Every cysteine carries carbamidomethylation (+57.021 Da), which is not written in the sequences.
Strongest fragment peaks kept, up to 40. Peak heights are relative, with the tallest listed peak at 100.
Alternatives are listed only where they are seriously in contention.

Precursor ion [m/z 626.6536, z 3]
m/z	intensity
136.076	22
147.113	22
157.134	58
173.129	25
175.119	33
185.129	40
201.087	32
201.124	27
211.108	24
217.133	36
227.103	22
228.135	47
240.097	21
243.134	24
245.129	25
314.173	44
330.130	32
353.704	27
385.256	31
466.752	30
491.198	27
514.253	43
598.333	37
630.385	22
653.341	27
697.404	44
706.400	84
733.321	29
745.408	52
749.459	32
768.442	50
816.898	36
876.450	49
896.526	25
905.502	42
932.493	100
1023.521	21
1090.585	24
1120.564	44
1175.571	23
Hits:
  ALEAEIMPFMDELIQK - 0.99
Modifications: none
Elemental formula: C84H136N18O26S2
Precursor error: +4.0 ppm
Backbone bonds with an ion: 9 of 15
Measured neutral mass: 1876.939 Da
Marked peaks:
136.076	22	?
147.113	22	y1
157.134	58	a2
173.129	25	?
175.119	33	?
185.129	40	b2
201.087	32	?
201.124	27	?
211.108	24	?
217.133	36	?
227.103	22	?
228.135	47	?
240.097	21	?
243.134	24	?
245.129	25	?
314.173	44	b3
330.130	32	int EAE
353.704	27	?
385.256	31	?
466.752	30	?
491.198	27	int PFMD
514.253	43	b5
598.333	37	?
630.385	22	y5
653.341	27	?
697.404	44	?
706.400	84	?
733.321	29	int PFMDEL
745.408	52	y6
749.459	32	?
768.442	50	?
816.898	36	?
876.450	49	y7
896.526	25	?
905.502	42	?
932.493	100	?
1023.521	21	y8
1090.585	24	?
1120.564	44	y9
1175.571	23	?

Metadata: Enzyme: trypsin. Method used for fragmentation: HCD.